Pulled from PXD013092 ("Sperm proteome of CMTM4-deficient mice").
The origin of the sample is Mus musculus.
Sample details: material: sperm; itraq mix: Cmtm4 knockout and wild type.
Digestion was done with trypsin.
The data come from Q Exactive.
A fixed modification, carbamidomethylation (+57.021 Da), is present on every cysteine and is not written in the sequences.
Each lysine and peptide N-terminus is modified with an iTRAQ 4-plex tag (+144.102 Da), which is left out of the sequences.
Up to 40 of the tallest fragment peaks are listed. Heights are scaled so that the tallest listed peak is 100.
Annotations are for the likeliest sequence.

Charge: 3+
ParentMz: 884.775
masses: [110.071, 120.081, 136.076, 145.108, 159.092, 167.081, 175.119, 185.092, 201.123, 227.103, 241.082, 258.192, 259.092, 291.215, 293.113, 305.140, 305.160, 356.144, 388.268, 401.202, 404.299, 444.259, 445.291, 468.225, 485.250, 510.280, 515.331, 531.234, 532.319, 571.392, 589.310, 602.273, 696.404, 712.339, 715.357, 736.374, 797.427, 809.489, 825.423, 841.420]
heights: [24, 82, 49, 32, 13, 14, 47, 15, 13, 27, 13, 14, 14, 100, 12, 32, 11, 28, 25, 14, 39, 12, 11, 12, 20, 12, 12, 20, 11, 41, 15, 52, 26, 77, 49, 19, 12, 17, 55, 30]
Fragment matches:
| m/z | ion |
|---|---|
| 291.215 | y1 |
| 712.339 | b5 |
| 825.423 | b6 |
| 136.076 | immonium Y |
| 404.299 | y2 |
| 145.108 | intact tag |
| 356.144 | PEE internal |
| 696.404 | y4 |
| 110.071 | immonium H |
| 809.489 | y5 |
| 258.192 | b1 |
| 515.331 | y3-H2O |
| 797.427 | a6 |
| 510.280 | b3 |
Putative peptide: IHDSDIPEEYEEELLYEIK, probability 90%
Chemical formula: C114[13C]6H182N24[15N]2O41
Theoretical neutral mass: 2651.3098 Da
Bond coverage: 8 of 18
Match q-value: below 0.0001
Protein: Disintegrin and metalloproteinase domain-containing protein 7 (Adam7, O35227)
Protein positions: 46-64
Species: Mus musculus
Order not shown by the fragments: H2-D3, S4-D5, P7-L14, Y16-E17